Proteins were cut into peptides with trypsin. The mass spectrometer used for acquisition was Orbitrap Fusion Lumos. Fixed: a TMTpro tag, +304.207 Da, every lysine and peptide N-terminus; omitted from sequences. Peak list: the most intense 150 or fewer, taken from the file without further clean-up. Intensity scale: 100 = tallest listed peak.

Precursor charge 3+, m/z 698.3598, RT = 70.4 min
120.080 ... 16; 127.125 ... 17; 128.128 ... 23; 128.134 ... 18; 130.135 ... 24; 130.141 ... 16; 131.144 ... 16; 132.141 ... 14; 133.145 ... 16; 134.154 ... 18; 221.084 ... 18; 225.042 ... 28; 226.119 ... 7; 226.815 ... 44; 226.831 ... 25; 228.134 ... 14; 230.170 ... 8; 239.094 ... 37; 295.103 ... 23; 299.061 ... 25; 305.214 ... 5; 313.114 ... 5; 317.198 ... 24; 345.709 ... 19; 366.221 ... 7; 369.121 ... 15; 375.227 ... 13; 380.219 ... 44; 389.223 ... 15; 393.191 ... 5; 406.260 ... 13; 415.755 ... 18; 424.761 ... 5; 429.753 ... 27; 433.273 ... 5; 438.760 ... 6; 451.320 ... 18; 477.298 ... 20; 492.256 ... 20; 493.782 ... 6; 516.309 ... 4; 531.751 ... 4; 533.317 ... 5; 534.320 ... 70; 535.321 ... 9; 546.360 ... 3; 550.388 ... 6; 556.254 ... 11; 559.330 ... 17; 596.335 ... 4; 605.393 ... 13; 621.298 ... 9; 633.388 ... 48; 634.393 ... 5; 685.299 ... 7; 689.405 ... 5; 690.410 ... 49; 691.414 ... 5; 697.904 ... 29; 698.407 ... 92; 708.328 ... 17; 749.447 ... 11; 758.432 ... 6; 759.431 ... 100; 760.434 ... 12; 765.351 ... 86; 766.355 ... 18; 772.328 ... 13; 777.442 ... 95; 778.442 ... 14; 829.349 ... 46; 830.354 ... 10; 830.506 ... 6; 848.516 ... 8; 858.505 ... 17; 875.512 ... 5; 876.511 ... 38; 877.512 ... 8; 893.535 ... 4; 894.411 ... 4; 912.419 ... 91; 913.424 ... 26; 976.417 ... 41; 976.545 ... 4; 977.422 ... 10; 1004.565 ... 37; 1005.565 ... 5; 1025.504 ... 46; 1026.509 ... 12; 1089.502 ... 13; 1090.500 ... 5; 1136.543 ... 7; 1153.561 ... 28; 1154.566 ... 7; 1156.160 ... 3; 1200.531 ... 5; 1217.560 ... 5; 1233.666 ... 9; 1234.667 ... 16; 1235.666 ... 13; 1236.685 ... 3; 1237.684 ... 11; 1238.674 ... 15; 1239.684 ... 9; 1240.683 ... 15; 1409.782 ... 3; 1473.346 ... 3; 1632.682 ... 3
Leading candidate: TAGVGSVQLFGSEYAM[Oxidation]R, probability 99%
Formula: C85[13C]7H146N22[15N]2O29S; Calculated monoisotopic mass: 2092.0584 Da; Error: -0.4 ppm; Intensity explained: 64%; Bonds covered: 14 of 16; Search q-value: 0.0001; Observed mass: 2092.058 Da; Residues whose order the peaks leave open: A15-R17
Ion assignments: y(3)+ +AM[Oxidation]R 393.19; y(4)+ +Y 556.25; y(5)+ +E 685.30; y(6)+ +S 772.33; y(7)+ +G 829.35; y(8)+ +F 976.42; y(9)+ +L 1089.50; y(10)+ +Q 1217.56; b(1)+ +T 406.26; b(2)+ +A 477.30; b(3)+ +G 534.32; b(4)+ +V 633.39; b(5)+ +G 690.41; b(6)+ +S 777.44; b(7)+ +V 876.51; b(8)+ +Q 1004.57; y(4)-CH4SO+ 492.26; y(5)-CH4SO+ 621.30; y(6)-CH4SO+ 708.33; y(7)-CH4SO+ 765.35; y(8)-CH4SO+ 912.42; y(9)-CH4SO+ 1025.50; y(10)-CH4SO+ 1153.56; y(10)-NH3+ 1200.53; b(3)-H2O+ 516.31; b(6)-H2O+ 759.43; b(7)-H2O+ 858.51; a(4)+ 605.39; a(6)+ 749.45; a(7)+ 848.52; int. VQ 228.13; imm(F) 120.08; whole tag 305.21; reporter 127.13; reporter 128.13; reporter 128.13; reporter 130.14; reporter 130.14; reporter 131.14; reporter 132.14; reporter 133.15; reporter 134.15; b(3)+ M+1 535.32; b(4)+ M+1 634.39; b(5)+ M+1 691.41; b(6)-H2O+ M+1 760.43; y(7)-CH4SO+ M+1 766.36; b(6)+ M+1 778.44; y(7)+ M+1 830.35; b(7)+ M+1 877.51; y(8)-CH4SO+ M+1 913.42; y(8)+ M+1 977.42; b(8)+ M+1 1005.57; y(9)-CH4SO+ M+1 1026.51; y(9)+ M+1 1090.50; y(10)-CH4SO+ M+1 1154.57